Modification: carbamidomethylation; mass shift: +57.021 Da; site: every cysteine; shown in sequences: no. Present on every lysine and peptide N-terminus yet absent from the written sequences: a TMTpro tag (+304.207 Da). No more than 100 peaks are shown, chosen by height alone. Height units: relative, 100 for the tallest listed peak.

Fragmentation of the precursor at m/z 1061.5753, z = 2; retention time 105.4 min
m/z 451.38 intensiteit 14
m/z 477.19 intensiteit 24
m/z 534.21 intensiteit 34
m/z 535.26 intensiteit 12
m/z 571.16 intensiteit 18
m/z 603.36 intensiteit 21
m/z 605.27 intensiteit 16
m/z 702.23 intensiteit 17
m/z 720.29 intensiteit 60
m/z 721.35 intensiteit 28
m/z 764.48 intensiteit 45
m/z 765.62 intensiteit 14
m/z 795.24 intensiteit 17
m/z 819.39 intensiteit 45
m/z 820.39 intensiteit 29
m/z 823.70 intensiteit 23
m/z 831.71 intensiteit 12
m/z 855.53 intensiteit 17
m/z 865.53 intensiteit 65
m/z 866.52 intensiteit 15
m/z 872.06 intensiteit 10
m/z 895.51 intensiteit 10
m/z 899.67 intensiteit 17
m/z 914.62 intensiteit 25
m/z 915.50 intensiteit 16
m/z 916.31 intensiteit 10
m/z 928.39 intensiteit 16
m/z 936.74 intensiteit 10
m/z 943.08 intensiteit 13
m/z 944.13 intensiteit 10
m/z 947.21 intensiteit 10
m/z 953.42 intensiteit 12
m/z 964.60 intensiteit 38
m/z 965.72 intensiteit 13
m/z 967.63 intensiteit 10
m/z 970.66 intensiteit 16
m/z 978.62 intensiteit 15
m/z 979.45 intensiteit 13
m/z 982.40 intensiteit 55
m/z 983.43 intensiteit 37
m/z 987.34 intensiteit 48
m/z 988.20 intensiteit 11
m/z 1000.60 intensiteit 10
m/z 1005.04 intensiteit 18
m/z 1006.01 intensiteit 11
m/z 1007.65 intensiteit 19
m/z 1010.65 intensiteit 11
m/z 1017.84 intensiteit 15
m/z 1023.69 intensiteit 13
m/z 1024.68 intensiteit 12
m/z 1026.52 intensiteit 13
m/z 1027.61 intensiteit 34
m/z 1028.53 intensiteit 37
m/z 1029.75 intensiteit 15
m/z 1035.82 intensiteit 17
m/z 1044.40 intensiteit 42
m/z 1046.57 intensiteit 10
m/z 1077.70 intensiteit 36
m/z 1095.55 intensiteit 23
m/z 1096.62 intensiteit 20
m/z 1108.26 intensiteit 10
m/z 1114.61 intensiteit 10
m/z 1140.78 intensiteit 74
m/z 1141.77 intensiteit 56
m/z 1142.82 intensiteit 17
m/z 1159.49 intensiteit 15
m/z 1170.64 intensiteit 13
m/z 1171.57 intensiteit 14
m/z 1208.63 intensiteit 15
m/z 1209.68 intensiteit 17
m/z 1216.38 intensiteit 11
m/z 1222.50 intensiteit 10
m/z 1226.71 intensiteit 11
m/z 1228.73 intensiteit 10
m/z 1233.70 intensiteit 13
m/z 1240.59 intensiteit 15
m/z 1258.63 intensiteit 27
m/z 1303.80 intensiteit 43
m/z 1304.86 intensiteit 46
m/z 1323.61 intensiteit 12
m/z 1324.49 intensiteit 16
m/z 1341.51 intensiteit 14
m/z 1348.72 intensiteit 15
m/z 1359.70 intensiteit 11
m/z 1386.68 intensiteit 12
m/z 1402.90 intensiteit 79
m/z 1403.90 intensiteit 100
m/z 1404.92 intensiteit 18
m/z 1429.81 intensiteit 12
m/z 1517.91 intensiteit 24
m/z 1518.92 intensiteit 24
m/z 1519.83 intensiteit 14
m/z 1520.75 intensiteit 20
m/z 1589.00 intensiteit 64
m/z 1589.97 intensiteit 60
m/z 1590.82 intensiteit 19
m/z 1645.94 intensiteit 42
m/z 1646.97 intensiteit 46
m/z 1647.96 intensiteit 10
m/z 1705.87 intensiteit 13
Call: IGQPTLLLYVDAGPETM (very strong, 99%)
PTMs: only the fixed ones | Chemical formula: C90[13C]7H157N19[15N]2O29S | Calculated monoisotopic mass: 2121.1352 Da | Matched intensity: 44% | Bonds covered: 9 of 16 | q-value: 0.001 | Precursor neutral mass: 2121.136 Da
Peak identities:
b10: 1402.90
b8: 1140.78
b12: 1589.00
b12 iso1: 1589.97
y7: 720.29
b8 iso1: 1141.77
y9: 982.40
b13 iso1: 1646.97
y8: 819.39
b9: 1303.80
b13: 1645.94
y9 iso1: 983.43
b7: 1027.61
y5: 534.21
y8 iso1: 820.39
y7 iso1: 721.35
b6: 914.62
b11 iso1: 1518.92
b11: 1517.91
y4: 477.19
y10: 1095.55
b3: 603.36
y10 iso1: 1096.62
y7-H2O: 702.23
b6 iso1: 915.50
y6: 605.27
y11: 1208.63
y5 iso1: 535.26
b7-NH3: 1010.65

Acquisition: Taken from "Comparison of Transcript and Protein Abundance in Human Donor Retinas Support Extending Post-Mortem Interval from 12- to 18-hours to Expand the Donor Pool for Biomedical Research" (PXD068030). Sample origin: Homo sapiens. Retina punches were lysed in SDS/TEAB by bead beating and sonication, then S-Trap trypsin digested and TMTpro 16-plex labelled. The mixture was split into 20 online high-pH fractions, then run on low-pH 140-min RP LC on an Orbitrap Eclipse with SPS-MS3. The sample: material: retina (macular punch inferior to fovea); mixed in multiplex: post-mortem interval 12 h and 18 h, 7 donors; fraction: high pH fraction 27% acetonitrile. The protein sample was treated with trypsin for digestion. These are CID spectra acquired on Orbitrap Eclipse. MS2 resolution: low (0.5 m/z tolerance).